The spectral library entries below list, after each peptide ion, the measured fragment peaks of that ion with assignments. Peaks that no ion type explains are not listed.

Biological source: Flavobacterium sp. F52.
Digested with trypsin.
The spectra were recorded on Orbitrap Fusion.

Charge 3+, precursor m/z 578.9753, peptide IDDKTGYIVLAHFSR
322.139 [5.8] [internal-TGY], 365.704 [7.7] [y6++], 409.216 [33.3] [y3], 415.238 [20.0] [y7++], 471.771 [5.9] [y8++]
502.939 [16.5] [y13+++], 503.273 [36.0] [b9++], 541.276 [17.1] [y14+++], 541.613 [26.9] [y14+++ isotope], 546.276 [60.6] [y4]
572.972 [10.6] [p-H2O+++], 573.285 [18.6] [b5], 581.817 [19.9] [y10++], 600.288 [9.9] [y5-NH3], 617.310 [79.0] [y5]
632.341 [30.2] [y11++], 696.390 [5.9] [y12++], 713.372 [7.9] [y6-NH3], 730.396 [100.0] [y6], 753.903 [21.1] [y13++]
765.375 [7.4] [a7], 793.369 [39.8] [b7], 802.411 [10.1] [y14-H2O++], 811.414 [14.1] [y14++], 811.919 [26.8] [y14++ isotope]
829.466 [35.8] [y7], 878.463 [6.4] [a8], 906.453 [26.2] [b8], 942.548 [8.8] [y8], 1005.526 [14.3] [b9]
How sure: high

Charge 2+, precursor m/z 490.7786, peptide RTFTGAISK
234.147 [15.7] [y2], 273.144 [1.4] [b5-H2O++], 317.669 [1.9] [b6++], 347.228 [5.0] [y3], 377.231 [1.4] [a3]
417.725 [3.4] [b8++], 418.265 [1.1] [y4], 475.284 [1.8] [y5], 478.274 [1.0] [a4], 481.773 [11.5] [p-H2O++]
488.258 [1.8] [b4-H2O], 506.271 [2.8] [b4], 535.296 [2.1] [a5], 546.264 [2.4] [b5-NH3], 563.291 [30.7] [b5]
576.331 [2.0] [y6], 606.333 [36.1] [a6], 617.300 [6.2] [b6-NH3], 634.328 [100.0] [b6], 719.417 [74.8] [a7]
723.398 [1.5] [y7], 730.385 [3.3] [b7-NH3], 747.412 [63.9] [b7], 806.449 [15.4] [a8], 816.434 [4.1] [b8-H2O]
824.449 [2.8] [y8], 834.444 [23.8] [b8]
How sure: high

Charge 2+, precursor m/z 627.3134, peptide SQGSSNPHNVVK
246.181 [18.4] [y2], 256.091 [16.5] [b3-NH3], 273.115 [11.1] [b3], 342.138 [15.2] [b4-H2O], 360.149 [16.5] [b4]
429.171 [10.6] [b5-H2O], 455.192 [11.6] [b9++], 459.292 [21.9] [y4], 504.726 [24.7] [b10++], 519.768 [28.4] [y10++]
543.210 [24.9] [b6-H2O], 544.199 [13.3] [b6-NH3], 554.256 [15.4] [b11++], 554.761 [16.0] [b11++ isotope], 561.222 [19.0] [b6]
575.288 [28.2] [y11-NH3++], 583.797 [11.1] [y11++], 596.350 [26.8] [y5], 618.308 [25.7] [p-H2O++], 618.801 [69.4] [p-NH3++]
658.278 [13.5] [b7], 676.374 [18.7] [y6-NH3], 693.400 [85.6] [y6], 807.444 [56.6] [y7], 894.471 [54.2] [y8]
909.384 [18.7] [b9], 981.511 [21.1] [y9], 1008.459 [11.9] [b10], 1038.531 [100.0] [y10], 1107.515 [12.5] [b11]
How sure: high